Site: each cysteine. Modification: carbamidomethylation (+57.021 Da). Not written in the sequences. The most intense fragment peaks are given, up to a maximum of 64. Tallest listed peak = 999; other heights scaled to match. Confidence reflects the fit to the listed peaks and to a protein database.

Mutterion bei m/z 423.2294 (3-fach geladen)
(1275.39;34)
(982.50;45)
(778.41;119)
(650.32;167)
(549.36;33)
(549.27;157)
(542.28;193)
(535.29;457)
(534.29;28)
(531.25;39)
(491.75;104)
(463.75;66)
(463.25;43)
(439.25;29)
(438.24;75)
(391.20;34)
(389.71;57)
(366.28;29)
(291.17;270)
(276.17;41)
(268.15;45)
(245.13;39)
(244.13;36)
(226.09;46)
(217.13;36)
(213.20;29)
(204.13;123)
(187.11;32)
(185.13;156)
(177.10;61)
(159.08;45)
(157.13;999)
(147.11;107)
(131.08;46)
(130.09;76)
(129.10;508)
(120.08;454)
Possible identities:
* AITGFKDPFSGK [secure, 99%]
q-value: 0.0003 | Species: Pogona vitticeps | Precursor neutral mass: 1266.666 Da
Assignments: a2 157.13, y1-H2O 129.10, y5 535.29, imm F 120.08, y3 291.17, y10(2+) 542.28, y6 650.32, b2 185.13, y2 204.13, y7 778.41, y1 147.11, y9(2+) 491.75, y1-NH3 130.09, y4 438.24, y7(2+) 389.71, TG-CO internal 131.08, y5(2+) 268.15, TG internal 159.08, y9 982.50, y8(2+) 463.25, FK internal 276.17, PF internal 245.13, PF-CO internal 217.13, KD internal 244.13, FKD internal 391.20, y2-NH3 187.11

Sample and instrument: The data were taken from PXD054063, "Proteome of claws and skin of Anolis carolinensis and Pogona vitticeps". Organisms in this study: Anolis carolinensis and Pogona vitticeps. The sample: material: back skin. Protease: trypsin. MS instrument: Orbitrap Exploris 480 | fragmentation: HCD.